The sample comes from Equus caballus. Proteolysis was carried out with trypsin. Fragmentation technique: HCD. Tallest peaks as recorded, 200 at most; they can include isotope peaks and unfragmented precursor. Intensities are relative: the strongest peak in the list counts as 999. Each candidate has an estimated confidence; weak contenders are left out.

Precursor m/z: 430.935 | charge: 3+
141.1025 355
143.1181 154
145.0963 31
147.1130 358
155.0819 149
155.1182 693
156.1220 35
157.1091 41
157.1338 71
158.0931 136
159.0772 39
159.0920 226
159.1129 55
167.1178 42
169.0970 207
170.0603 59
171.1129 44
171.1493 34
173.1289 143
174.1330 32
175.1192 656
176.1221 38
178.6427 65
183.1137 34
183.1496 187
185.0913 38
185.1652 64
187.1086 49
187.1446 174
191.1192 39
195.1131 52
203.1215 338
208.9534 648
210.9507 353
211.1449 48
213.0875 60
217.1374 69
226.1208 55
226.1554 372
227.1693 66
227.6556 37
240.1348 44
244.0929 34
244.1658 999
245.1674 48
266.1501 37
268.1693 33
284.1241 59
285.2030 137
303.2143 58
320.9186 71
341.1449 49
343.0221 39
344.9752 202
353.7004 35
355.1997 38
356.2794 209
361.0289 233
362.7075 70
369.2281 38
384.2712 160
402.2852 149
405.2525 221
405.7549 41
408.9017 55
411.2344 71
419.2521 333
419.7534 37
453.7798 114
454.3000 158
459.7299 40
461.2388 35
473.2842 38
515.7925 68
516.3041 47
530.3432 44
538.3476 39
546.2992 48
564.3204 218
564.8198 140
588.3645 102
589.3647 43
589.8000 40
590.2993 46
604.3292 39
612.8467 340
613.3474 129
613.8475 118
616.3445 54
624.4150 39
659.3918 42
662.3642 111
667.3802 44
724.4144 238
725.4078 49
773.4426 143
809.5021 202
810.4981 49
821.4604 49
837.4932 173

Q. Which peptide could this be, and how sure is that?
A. RKVPGEGLPLPK
Probability correct: 99%
Other candidates: none

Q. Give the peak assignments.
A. y1 at 147.11 | y2 at 244.17 | y4 at 454.30 | y4++ at 227.66 | y6 at 624.42 | b2 at 285.20 | b3 at 384.27 | b5 at 538.35 | b6 at 667.38 | b7 at 724.41 | b7++ at 362.71 | b8 at 837.49 | b8++ at 419.25 | y2-H2O at 226.16 | b7-H2O++ at 353.70 | a3 at 356.28 | a8 at 809.50 | internal GEG at 244.09 | internal PGE at 284.12 | internal PGEG at 341.14 | y2 isotope at 245.17 | b8++ isotope at 419.75 | a8 isotope at 810.50

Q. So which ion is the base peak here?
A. Peak at m/z 244.1658, assigned y2: the last 2 residues (PK), charge 1+.

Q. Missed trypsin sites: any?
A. Yes, 2; the enzyme did not cut after R1 and K2.

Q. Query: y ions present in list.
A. y1, y2, y4 and y6.

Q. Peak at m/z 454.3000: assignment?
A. The signal at m/z 454.3000 is annotated y4: the last 4 residues (PLPK), charge 1+.